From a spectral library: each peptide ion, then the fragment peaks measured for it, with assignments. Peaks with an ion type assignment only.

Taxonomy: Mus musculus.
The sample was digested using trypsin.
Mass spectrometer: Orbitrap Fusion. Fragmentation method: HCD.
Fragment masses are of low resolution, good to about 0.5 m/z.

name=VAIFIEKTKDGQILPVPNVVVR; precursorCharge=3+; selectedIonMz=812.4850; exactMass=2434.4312
171.1 = 119 (b2+)
175.2 = 69 (y1+)
284.2 = 170 (b3+)
342.3 = 77 (y6++)
373.3 = 29 (y3+)
413.3 = 29 (b4-H2O+)
431.4 = 104 (b4+)
440.5 = 72 (y8++)
544.4 = 55 (b5+)
683.5 = 268 (y6+)
684.5 = 109 (y6+ isotope)
879.6 = 999 (y8+)
880.6 = 556 (y8+ isotope)
884.5 = 67 (b8-H2O+)
902.6 = 50 (b8+)
992.6 = 171 (y9+)
993.6 = 94 (y9+ isotope)
1003.4 = 103 (y18++)
1013.6 = 139 (b9-NH3+)
1014.6 = 113 (b9-NH3+ isotope)
1076.9 = 119 (y19++)
1105.7 = 64 (y10+)
1106.7 = 49 (y10+ isotope)
Confidence: 99%

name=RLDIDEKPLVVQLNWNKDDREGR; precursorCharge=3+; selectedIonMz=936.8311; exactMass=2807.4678
129.1 = 284 (a1+)
157.2 = 176 (y1-H2O+)
175.1 = 182 (y1+)
232.2 = 359 (y2+)
316.8 = 126 (y5++)
361.2 = 121 (y3+)
385.3 = 585 (b3+)
498.3 = 245 (b4+)
517.4 = 549 (y4+)
518.3 = 109 (y4+ isotope)
590.5 = 102 (b10++)
613.4 = 631 (b5+)
632.4 = 355 (y5+)
742.4 = 238 (b6+)
1034.3 = 371 (y17++)
1089.4 = 842 (b18++)
1098.9 = 999 (y18++)
1146.9 = 753 (b19++)
1212.9 = 753 (y20++)
1289.5 = 443 (b21++)
Confidence: 99%

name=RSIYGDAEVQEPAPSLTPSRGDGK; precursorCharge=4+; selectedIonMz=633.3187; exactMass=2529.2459
129.2 = 113 (a1+ or y1-H2O+)
136.0 = 83 (Y immonium)
187.1 = 78 (y2-NH3+)
204.2 = 101 (y2+)
357.3 = 93 (b3+)
428.4 = 110 (y13+++)
447.0 = 100 (b8++)
496.4 = 96 (b9++)
558.1 = 999 (y11++)
593.5 = 173 (y12++)
641.9 = 471 (y13++)
692.4 = 285 (b6+)
697.6 = 304 (y14-H2O++)
716.4 = 267 (y7+)
763.4 = 298 (b7+)
764.4 = 146 (b7+ isotope)
770.5 = 159 (y15++)
817.5 = 194 (y8+)
892.5 = 882 (b8+)
893.5 = 469 (b8+ isotope)
930.5 = 66 (y9+)
973.5 = 119 (b9-H2O+)
991.5 = 266 (b9+)
992.5 = 148 (b9+ isotope)
1017.7 = 72 (y10+)
1114.7 = 223 (y11+)
1115.6 = 158 (y11+ isotope)
1119.5 = 66 (b10+)
1120.6 = 56 (b10+ isotope)
1248.6 = 66 (b11+)
1282.7 = 61 (y13+)
1283.7 = 48 (y13+ isotope)
Confidence: 99%

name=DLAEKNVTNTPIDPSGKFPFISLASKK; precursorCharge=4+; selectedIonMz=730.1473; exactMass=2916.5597
129.1 = 130 (y1-H2O+)
201.1 = 481 (a2+)
211.2 = 51 (b2-H2O+)
229.1 = 225 (b2+)
300.2 = 71 (b3+)
317.2 = 41 (y6++)
362.2 = 43 (y3+)
429.3 = 52 (b4+)
496.0 = 99 (y9++)
503.3 = 97 (y14+++)
543.9 = 163 (b10++)
569.4 = 218 (y10++)
611.7 = 428 (y17+++)
633.4 = 147 (y6+)
645.1 = 90 (y18+++)
726.0 = 135 (precursor-H2O++++)
754.2 = 999 (y14++)
770.5 = 134 (b7+)
811.7 = 383 (y15++)
868.2 = 189 (y16++)
891.5 = 104 (b17++ or y25-H2O+++)
897.3 = 145 (y25+++)
916.8 = 990 (y17++)
990.6 = 238 (y9+)
991.6 = 155 (y9+ isotope)
1024.2 = 105 (y19++)
1069.5 = 72 (b10-NH3+)
1070.4 = 61 (b10-NH3+ isotope)
1086.5 = 89 (b10+ or b20++)
1137.7 = 87 (y10+)
1138.7 = 75 (y10+ isotope)
1181.4 = 30 (y22++)
Confidence: 99%

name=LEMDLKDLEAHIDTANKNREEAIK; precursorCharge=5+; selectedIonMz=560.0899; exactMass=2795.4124
129.1 = 697 (y1-H2O+)
147.1 = 371 (y1+)
215.1 = 685 (a2+)
243.2 = 520 (b2+)
331.2 = 90 (y3+)
461.2 = 68 (a4+)
489.2 = 122 (b4+)
490.2 = 48 (b4+ isotope)
547.3 = 311 (y14+++)
690.1 = 999 (y18+++)
695.1 = 615 (y12++)
732.5 = 460 (y19+++)
751.6 = 571 (y13++)
820.2 = 212 (y14++)
855.7 = 163 (y15++)
976.7 = 63 (y17++)
1034.3 = 140 (y18++)
Confidence: 99%